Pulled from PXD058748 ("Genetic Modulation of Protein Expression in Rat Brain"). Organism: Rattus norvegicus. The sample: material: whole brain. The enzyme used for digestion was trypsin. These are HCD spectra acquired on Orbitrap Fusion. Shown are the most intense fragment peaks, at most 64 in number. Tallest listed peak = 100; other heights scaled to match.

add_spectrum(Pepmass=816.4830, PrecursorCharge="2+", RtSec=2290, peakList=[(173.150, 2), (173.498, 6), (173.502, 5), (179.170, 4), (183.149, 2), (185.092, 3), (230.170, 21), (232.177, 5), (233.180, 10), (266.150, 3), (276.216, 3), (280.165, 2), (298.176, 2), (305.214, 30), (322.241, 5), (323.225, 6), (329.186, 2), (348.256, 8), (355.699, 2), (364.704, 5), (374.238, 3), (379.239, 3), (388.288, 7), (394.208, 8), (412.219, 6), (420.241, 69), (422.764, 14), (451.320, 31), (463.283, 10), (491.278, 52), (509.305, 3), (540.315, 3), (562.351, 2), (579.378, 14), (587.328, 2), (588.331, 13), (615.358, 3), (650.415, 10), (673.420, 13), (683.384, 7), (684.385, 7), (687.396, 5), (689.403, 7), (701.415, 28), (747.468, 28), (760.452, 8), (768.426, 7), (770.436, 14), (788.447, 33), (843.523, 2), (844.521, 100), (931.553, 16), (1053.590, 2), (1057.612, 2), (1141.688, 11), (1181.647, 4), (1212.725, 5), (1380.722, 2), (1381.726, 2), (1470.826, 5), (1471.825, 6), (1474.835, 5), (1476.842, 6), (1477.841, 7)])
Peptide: [+304.2071]-DAPLSPPAQK[+304.2071]
Match confidence: confident, 99%
Calculated mass: 1630.9540 Da; Mass error: -1.5 ppm; Bond coverage: 9 of 9; Protein: Rho GTPase activating protein 25 (Arhgap25, A0A8I6A5M6); Residues: 361-370; Taxon: Rattus norvegicus; Order not fixed by the main ion series: none
What each peak is: y(1) (451.320), y(2) (579.378), y(3) (650.415), y(4) (747.468), y(5) (844.521), y(5) 2+ (422.764), y(6) (931.553), y(8) (1141.688), y(9) (1212.725), b(1) (420.241), b(2) (491.278), b(3) (588.331), b(4) (701.415), b(5) (788.447), b(8) (1053.590), b(9) (1181.647), y(2)-NH3 (562.351), b(5)-H2O (770.436), a(2) (463.283), a(4) (673.420), a(5) (760.452), internal SP (185.092), internal PPA (266.150), internal PLS-H2O (280.165), internal PLS (298.176), internal PPAQ (394.208), tag ion (305.214)